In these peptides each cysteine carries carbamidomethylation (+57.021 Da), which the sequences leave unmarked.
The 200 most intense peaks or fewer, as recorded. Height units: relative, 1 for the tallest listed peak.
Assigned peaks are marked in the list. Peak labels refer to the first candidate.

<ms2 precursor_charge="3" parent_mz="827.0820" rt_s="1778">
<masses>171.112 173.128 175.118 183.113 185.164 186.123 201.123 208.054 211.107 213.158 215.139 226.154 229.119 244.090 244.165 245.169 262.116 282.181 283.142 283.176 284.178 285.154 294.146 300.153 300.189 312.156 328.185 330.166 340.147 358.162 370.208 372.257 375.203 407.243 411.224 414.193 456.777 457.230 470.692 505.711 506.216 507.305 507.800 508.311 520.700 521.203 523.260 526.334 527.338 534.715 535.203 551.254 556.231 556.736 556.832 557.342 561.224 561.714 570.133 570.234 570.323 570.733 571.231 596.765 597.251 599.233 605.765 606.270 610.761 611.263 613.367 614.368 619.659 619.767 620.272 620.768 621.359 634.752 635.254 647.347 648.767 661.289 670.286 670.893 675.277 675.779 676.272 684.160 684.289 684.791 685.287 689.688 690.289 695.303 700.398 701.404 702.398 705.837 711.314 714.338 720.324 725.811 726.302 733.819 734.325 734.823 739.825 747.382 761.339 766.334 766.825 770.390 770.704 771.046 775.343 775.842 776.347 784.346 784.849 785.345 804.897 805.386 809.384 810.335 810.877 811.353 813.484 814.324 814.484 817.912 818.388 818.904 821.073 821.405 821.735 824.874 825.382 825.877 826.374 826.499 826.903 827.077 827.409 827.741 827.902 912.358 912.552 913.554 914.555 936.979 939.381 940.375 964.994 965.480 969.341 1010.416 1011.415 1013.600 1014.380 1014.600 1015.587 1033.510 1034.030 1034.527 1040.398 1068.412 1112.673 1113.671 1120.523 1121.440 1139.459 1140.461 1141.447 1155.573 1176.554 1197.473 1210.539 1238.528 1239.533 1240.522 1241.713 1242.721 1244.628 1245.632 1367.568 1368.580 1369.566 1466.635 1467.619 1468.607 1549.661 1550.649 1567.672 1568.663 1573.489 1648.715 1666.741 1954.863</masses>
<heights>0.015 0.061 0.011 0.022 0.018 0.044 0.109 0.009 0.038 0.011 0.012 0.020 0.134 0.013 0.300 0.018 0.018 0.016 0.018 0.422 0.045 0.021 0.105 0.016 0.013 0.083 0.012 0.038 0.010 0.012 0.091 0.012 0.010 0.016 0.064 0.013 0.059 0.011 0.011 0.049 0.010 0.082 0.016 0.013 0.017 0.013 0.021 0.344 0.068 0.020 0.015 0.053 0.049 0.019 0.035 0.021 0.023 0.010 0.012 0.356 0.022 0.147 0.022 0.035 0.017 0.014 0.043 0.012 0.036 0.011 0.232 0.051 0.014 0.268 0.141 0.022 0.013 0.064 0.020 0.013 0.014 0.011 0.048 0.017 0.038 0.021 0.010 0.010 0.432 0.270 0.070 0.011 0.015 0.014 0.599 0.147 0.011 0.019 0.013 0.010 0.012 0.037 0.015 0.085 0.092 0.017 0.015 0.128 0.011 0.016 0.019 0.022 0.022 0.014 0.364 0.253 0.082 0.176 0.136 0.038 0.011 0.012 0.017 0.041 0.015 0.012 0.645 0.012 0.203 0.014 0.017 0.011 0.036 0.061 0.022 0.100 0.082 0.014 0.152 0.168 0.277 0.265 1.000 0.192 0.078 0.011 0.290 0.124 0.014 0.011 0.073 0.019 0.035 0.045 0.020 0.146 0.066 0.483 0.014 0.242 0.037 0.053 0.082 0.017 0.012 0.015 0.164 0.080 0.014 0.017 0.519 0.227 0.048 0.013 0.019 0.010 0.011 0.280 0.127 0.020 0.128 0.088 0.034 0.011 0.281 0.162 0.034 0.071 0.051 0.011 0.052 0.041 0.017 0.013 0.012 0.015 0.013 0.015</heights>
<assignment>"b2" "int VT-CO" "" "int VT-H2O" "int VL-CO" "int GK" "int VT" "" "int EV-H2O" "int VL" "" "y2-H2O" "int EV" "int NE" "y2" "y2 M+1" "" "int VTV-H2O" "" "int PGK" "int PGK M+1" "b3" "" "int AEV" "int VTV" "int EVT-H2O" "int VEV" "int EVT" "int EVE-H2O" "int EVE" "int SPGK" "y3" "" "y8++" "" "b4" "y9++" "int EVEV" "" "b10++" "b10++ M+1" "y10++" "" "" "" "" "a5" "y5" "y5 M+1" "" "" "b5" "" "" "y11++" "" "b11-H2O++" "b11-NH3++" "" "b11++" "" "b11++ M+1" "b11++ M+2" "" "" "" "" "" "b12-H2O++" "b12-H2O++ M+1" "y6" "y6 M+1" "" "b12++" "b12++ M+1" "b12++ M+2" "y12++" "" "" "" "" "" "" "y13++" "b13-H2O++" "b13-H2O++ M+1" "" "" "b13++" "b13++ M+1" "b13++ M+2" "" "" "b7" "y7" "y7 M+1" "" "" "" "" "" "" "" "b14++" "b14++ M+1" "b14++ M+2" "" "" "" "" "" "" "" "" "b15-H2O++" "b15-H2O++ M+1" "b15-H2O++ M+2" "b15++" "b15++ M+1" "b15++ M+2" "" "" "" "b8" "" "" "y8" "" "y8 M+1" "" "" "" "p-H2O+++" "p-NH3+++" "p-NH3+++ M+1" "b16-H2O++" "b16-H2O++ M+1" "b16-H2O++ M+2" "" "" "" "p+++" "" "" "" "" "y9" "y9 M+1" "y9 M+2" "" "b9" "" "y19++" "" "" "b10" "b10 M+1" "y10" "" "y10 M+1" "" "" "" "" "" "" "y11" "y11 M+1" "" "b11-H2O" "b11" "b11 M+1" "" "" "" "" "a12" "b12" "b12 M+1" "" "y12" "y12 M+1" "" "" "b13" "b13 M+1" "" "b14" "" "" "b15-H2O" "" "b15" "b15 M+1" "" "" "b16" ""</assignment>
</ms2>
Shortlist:
- AVNEHGSDEAEVEVTVLSSPGKPK (prob. 99%)
Modifications: none; Chemical formula: C105H171N29O40; Monoisotopic mass: 2478.2238 Da; Precursor error: +0.1 ppm; Explained intensity: 75%; Backbone bonds with an ion: 19 of 23; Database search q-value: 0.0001; Measured neutral mass: 2478.224 Da; Order taken from the database: A1-V2, G6-S7, P20-G21, P23-K24

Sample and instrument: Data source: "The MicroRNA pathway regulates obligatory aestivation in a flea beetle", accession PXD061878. The biological source of the sample is Psylliodes chrysocephalus. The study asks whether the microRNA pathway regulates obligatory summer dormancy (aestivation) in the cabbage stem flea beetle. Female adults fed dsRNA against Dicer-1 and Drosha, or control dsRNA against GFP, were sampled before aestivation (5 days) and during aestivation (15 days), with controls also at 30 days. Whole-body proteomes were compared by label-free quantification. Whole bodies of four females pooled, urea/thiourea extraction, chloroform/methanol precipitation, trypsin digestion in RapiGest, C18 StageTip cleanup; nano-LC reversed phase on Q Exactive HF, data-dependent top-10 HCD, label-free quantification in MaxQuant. Sample conditions: material: whole body, adult females (pool of 4). Digestion protease: trypsin. Fragmentation mode: HCD.